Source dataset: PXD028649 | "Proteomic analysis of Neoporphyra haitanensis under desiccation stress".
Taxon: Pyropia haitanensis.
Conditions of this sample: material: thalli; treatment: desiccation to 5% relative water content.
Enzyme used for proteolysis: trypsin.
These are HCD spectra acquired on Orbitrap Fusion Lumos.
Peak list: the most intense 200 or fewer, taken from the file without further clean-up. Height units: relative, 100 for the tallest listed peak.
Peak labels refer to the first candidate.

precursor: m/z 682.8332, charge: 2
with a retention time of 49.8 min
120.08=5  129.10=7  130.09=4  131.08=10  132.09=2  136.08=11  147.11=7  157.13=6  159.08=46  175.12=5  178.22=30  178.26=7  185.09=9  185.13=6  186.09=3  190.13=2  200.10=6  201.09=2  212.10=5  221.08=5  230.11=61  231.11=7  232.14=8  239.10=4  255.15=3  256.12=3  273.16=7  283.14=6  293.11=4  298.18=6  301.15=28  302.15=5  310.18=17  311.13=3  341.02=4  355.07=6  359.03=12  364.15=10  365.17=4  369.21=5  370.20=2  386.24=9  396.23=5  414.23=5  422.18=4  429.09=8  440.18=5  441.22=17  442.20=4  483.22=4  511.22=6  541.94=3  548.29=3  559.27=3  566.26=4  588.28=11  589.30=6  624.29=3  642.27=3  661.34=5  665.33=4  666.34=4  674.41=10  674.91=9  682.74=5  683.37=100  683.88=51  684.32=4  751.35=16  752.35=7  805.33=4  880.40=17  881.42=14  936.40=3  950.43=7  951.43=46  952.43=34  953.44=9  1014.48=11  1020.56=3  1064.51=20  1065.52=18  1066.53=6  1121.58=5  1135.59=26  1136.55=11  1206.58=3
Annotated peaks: b(3) = 230.11, b(2) = 159.08, y(7) = 951.43, y(7) iso1 = 952.43, b(4) = 301.15, y(8) = 1064.51, y(8) iso1 = 1065.52, y(2) = 310.18, y(6) = 880.40, y(3) = 441.22, y(5) = 751.35, y(4) = 588.28, Imm-Y = 136.08, int(AEY) = 364.15, a(2) = 131.08, a(5) = 386.24, y(7) iso2 = 953.44, y(1) = 147.11, y(1)-H2O = 129.10, y(5) iso1 = 752.35, a(4) = 273.16, int(GAA) = 200.10, b(4)-H2O = 283.14, int(AL) = 185.13, int(AL-CO) = 157.13, b(3)-H2O = 212.10, b(5) = 414.23, Imm-F = 120.08, b(4) iso1 = 302.15, b(5)-H2O = 396.23, y(1)-NH3 = 130.09, int(EY) = 293.11, y(10) = 1206.58, y(9)-H2O²⁺ = 559.27, int(AE) = 201.09
Possible peptides:
- TGAALAEYFMYK - confident
Formula: C64H93N13O18S
Monoisotopic mass: 1363.6482 Da
Precursor mass error: +2.7 ppm
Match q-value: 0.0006
Measured neutral mass: 1363.652 Da
Peptide ends: one end was not made by the enzyme